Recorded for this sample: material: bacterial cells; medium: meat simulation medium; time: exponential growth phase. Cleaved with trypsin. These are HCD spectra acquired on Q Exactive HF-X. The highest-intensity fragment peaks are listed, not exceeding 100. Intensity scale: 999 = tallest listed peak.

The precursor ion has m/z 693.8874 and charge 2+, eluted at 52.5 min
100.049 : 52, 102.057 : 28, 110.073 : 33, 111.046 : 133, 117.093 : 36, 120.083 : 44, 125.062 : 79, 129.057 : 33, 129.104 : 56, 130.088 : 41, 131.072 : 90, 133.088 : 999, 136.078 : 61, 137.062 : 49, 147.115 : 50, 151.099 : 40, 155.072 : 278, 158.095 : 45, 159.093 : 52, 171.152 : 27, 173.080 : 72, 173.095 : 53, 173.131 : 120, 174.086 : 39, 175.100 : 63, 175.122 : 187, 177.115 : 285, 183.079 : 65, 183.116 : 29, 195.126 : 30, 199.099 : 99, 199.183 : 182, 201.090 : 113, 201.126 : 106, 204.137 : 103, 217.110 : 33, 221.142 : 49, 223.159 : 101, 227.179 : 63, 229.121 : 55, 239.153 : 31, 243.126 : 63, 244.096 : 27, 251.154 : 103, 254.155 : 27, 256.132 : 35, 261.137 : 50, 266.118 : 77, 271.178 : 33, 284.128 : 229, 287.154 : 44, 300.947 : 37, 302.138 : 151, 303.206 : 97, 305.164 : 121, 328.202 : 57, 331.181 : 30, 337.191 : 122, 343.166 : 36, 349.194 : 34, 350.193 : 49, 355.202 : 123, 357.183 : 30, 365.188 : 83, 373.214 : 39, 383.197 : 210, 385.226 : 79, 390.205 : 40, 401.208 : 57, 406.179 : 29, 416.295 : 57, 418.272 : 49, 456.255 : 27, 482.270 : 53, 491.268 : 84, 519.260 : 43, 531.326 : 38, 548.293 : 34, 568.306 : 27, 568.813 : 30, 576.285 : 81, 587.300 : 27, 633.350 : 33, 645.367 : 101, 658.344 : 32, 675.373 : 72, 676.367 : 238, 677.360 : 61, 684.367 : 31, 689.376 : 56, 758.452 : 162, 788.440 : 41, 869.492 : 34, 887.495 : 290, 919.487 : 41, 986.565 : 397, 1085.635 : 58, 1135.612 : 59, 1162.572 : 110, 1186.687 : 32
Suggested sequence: no peptide assigned